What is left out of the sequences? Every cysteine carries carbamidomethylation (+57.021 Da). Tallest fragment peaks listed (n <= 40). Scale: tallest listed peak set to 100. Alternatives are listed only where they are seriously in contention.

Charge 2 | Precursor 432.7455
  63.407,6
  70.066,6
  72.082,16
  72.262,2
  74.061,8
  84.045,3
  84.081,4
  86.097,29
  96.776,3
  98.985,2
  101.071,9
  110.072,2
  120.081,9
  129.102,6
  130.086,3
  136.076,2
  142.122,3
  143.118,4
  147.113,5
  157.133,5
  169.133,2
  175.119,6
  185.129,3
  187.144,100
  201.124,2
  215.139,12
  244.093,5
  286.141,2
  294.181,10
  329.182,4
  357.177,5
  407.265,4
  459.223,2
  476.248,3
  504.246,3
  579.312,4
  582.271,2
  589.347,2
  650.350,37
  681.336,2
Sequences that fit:
  TIAGDLFK	confident
Formula: C40H65N9O12 | Precursor mass error: +1.4 ppm | Cleavages seen: 5 of 7 | Order taken from the database: T1-I2, G4-D5
Annotation:
m/z 147.11: y1
m/z 294.18: y2
m/z 407.27: y3
m/z 579.31: y5
m/z 650.35: y6
m/z 215.14: b2
m/z 129.10: y1-18
m/z 130.09: y1-17
m/z 74.06: a1
m/z 187.14: a2
m/z 157.13: int(IA-28)
m/z 185.13: int(IA)
m/z 244.09: int(AGD)
m/z 286.14: int(GDL)
m/z 357.18: int(IAGD)
m/z 84.08: imm K-17
m/z 86.10: imm L/I
m/z 120.08: imm F

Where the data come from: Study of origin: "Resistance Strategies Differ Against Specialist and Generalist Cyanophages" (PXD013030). Sample conditions: organism: Synechococcus; treatment: cyanophage infection. Cleavage enzyme: trypsin. The peptide ions were fragmented by HCD; the mass spectrometer was Q Exactive.